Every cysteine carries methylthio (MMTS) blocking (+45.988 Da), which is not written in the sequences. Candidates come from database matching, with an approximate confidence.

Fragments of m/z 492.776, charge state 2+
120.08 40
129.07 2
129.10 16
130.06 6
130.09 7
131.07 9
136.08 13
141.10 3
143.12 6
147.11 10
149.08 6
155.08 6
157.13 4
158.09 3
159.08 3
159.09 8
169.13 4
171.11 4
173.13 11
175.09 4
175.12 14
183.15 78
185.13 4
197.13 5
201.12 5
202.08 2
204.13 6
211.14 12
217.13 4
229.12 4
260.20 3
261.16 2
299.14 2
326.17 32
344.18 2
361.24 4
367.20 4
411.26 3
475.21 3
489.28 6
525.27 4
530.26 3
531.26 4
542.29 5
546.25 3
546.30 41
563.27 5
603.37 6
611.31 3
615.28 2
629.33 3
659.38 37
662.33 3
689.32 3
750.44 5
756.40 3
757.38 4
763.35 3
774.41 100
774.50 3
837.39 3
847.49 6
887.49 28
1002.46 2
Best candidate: PLDLSGQVR
Estimated probability: 60%
Next best: PIDLGGSLGR - 25%; something unlisted - 15%
More than one peptide fits the precursor and some of the fragments.
Ion assignments, taking the likeliest candidate: 175.12 -> y1 +R, 546.30 -> y5, 659.38 -> y6 +L, 774.41 -> y7 +D, 887.49 -> y8 +L, 211.14 -> b2 +PL, 326.17 -> b3 +D, 158.09 -> y1-NH3, 756.40 -> y7-H2O, 757.38 -> y7-NH3, 183.15 -> a2, 173.13 -> internal-LS-CO, 201.12 -> internal-LS, 229.12 -> internal-LD

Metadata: Origin (species): Marchantia polymorpha. Digestion protease: trypsin. The mass spectrometer used was Orbitrap Exploris 480, with HCD as the fragmentation method.